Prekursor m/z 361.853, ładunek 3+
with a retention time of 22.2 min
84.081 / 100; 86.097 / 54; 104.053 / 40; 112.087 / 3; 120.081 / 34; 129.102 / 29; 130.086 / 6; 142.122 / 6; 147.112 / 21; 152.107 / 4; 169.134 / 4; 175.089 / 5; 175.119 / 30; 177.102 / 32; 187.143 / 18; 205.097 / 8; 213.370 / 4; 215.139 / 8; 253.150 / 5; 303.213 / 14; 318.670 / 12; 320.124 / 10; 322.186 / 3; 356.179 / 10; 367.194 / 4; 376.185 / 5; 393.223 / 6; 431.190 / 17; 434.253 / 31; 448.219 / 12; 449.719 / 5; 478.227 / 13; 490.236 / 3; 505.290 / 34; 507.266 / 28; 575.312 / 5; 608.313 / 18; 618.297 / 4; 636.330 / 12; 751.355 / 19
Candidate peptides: {"KGFDMAMKR": "99%"}
Chemical formula: C46H78N14O12S2 | Share of listed intensity explained: 66% | Bond coverage: 8 of 8 | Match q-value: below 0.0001 | Observed mass: 1082.537 Da
Annotated peaks: 175.119 is y1 | 303.213 is y2 | 434.253 is y3 | 505.290 is y4 | 253.150 is y4(2+) | 636.330 is y5 | 318.670 is y5(2+) | 751.355 is y6 | 376.185 is y6(2+) | 449.719 is y7(2+) | 478.227 is y8(2+) | 448.219 is b4 | 431.190 is b4-17 | 356.179 is p-17(3+) | 177.102 is int. GF-28 | 205.097 is int. GF | 320.124 is int. GFD | 84.081 is imm(K-17) | 104.053 is imm(M) | 112.087 is imm(R-17) | 120.081 is imm(F)

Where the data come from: Biological source: Maribacter sp. MAR_2009_72. The sample: strain: MAR_2009_72 (DSM 29384); material: cells; medium: HaHa_100V with 0.3 g/L casamino acids; treatment: galactose; dose: 2 g/L; time: harvest at OD600 0.25. Proteolysis was carried out with trypsin. Spectra from Q Exactive HF, fragmentation method HCD.